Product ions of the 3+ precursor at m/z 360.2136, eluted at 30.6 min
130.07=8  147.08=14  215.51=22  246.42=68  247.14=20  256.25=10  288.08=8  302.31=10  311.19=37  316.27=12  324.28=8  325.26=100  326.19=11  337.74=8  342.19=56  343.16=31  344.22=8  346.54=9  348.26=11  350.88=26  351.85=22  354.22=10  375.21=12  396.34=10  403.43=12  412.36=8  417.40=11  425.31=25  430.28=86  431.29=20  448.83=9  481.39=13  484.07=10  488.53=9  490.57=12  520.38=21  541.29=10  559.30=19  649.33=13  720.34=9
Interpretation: VRTYEAIVK (confidence 99%)
PTMs: none | Mass error: +0.7 ppm | Matched intensity: 56% | Organism: Clostridioides difficile | Measured neutral mass: 1077.619 Da
Ion assignments: y1-NH3 = 130.07, y1 = 147.08, y4++ = 215.51, b2 = 256.25, b5-H2O++ = 316.27, b5++ = 325.26, y3-NH3 = 342.19, precursor-H2O+++ = 354.22, y7++ = 412.36, b7++ = 417.40, y4 = 430.28, y4 iso1 = 431.29, y8-H2O++ = 481.39, y8++ = 490.57, b4 = 520.38, y5-H2O = 541.29, y5 = 559.30, b5 = 649.33, b6 = 720.34

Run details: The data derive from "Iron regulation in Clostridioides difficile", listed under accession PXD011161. The sample was obtained from Clostridioides difficile 050-P50-2011. Experimental condition: material: cells (cytoplasmic proteome); genotype: wild type; treatment: low iron; dose: 0.2 µM iron; time: exponential growth phase; medium: Clostridium difficile minimal medium (CDMM). Proteolysis was carried out with trypsin. Peptides were fragmented with CID and the spectra were recorded on LTQ Orbitrap Elite. Low-resolution MS/MS; allow 0.5 m/z on fragment masses.